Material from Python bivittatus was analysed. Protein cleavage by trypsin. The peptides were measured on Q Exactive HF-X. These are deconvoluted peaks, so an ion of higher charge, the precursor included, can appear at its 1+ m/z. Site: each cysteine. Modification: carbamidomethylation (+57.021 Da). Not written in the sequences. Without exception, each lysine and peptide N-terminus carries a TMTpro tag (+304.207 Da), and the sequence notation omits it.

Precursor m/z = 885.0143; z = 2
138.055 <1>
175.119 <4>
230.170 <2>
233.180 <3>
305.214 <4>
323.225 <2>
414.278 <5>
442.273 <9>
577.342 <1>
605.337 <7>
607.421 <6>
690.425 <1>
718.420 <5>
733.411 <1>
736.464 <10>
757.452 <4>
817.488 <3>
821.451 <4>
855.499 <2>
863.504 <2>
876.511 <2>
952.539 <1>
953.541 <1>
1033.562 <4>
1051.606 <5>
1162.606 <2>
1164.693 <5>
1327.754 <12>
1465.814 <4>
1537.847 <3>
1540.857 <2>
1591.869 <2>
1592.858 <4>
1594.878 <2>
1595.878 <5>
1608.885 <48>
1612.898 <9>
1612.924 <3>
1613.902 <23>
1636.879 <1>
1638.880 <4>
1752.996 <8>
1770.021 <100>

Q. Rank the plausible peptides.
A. HYIVTDEKR (99%)

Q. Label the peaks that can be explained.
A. 175.119 = y1, 607.421 = y2, 736.464 = y3, 952.539 = y5, 1051.606 = y6, 1164.693 = y7, 1327.754 = y8, 442.273 = b1, 605.337 = b2, 718.420 = b3, 817.488 = b4, 1033.562 = b6, 1162.606 = b7, 414.278 = a1, 577.342 = a2, 690.425 = a3, 305.214 = intact tag

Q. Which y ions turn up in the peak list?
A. y1, y2, y3, y5, y6, y7 and y8.